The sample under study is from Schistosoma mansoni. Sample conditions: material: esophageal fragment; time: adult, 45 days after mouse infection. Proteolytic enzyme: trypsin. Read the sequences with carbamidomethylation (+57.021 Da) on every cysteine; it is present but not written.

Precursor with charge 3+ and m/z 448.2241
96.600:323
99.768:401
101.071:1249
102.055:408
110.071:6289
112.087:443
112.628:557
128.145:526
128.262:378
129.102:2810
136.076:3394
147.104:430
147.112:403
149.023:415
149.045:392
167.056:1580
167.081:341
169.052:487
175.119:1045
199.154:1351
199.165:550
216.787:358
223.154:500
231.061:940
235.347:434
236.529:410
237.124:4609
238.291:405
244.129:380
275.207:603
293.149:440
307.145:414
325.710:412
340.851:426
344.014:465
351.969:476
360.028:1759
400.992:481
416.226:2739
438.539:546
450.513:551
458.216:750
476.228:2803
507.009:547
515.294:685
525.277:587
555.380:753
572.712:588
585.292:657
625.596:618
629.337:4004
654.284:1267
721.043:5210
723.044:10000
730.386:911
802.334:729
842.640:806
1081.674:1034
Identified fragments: y1 +R = 175.119 | y4 +SGP = 416.226 | y5 +V = 515.294 | y6 +N = 629.337 | y7 +T = 730.386 | b4 = 476.228 | b5++ +H = 307.145 | b4-H2O = 458.216 | internal-VSG = 244.129 | immonium H = 110.071 | immonium R-NH3 = 112.087
Top candidate: RTMSHTNVSGPR (confidence 90%)
Chemical formula: C53H91N21O18S | Theoretical neutral mass: 1341.6572 Da | Precursor error: -5.0 ppm | Intensity explained: 28% | Bond coverage: 6 of 11 | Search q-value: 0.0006 | Precursor neutral mass: 1341.650 Da